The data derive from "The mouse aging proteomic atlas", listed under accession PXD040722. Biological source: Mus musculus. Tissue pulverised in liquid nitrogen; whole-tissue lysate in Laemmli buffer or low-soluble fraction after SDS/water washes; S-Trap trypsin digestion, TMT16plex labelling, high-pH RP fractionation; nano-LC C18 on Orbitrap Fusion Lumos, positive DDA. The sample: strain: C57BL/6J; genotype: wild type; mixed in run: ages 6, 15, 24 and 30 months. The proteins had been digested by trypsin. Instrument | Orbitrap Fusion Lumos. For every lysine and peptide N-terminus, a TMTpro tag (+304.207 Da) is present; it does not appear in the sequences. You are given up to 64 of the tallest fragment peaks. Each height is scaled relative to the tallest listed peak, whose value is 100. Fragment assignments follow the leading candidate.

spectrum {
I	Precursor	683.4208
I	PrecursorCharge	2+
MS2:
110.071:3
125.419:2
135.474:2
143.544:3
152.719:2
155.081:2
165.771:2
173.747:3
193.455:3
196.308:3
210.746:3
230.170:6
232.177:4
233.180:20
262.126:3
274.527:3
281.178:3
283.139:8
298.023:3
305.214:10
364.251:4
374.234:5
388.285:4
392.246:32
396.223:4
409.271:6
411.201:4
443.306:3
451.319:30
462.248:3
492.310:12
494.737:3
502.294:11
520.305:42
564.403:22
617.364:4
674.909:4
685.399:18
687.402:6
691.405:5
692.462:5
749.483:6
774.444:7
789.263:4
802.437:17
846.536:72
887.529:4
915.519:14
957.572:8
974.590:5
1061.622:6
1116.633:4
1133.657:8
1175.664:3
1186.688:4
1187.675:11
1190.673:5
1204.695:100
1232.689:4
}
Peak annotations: y1 at 451.32; y2 at 564.40; y3 at 692.46; y4 at 749.48; y5 at 846.54; y6 at 974.59; b1 at 392.25; b2 at 520.31; b5 at 802.44; b6 at 915.52; y6-NH3 at 957.57; b2-H2O at 502.29; a1 at 364.25; a2 at 492.31; a5 at 774.44; a6 at 887.53; precursor-NH3++ at 674.91; PG internal at 155.08; QPG internal at 283.14; PGQL internal at 396.22; QPGQ internal at 411.20; cleaved tag at 305.21
Best match: SQPGQLK [high]
Modifications: only the fixed ones
Elemental formula: C48[13C]14H106N12[15N]4O17
Calculated mass: 1364.8273 Da
Error: -0.2 ppm
Bonds covered: 6 of 6
Observed mass: 1364.827 Da
Order not fixed by the main ion series: none